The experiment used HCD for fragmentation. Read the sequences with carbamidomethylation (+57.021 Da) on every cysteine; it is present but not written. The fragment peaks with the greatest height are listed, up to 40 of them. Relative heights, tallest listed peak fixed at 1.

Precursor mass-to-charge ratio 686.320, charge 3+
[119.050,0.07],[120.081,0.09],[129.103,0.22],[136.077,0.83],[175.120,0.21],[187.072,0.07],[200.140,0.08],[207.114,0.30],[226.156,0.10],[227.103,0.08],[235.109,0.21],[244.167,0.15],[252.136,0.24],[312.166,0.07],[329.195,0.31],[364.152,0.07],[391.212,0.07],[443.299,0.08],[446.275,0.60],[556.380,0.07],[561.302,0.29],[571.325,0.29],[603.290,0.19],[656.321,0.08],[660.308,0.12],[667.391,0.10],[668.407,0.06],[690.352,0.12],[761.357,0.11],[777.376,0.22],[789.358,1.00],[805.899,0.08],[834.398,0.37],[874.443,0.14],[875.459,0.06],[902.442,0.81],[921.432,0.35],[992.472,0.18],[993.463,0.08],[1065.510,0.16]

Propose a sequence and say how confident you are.
RFSPDGELYASGSEDGTLR
Certainty: 90%

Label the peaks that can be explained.
120.081 F immonium, 136.077 Y immonium, 175.120 y1, 187.072 GE internal, 207.114 FS-CO internal, 235.109 FS internal, 391.212 b3, 446.275 y4, 561.302 y5, 603.290 b5, 660.308 b6, 690.352 y6, 761.357 a7, 777.376 y7, 789.358 b7, 834.398 y8, 874.443 a8, 902.442 b8, 921.432 y9, 992.472 y10, 1065.510 b9

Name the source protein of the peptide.
Serine-threonine kinase receptor-associated protein (STRAP, Q9Y3F4), residues 272 to 290.

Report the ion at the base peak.
The signal at m/z 789.358 corresponds to b7, namely the first 7 residues (RFSPDGE), charge 1+.

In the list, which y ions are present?
y1, y4, y5, y6, y7, y8, y9 and y10.

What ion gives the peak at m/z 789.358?
m/z: 789.358 | Ion: b7 | Description: the first 7 residues (RFSPDGE), charge 1+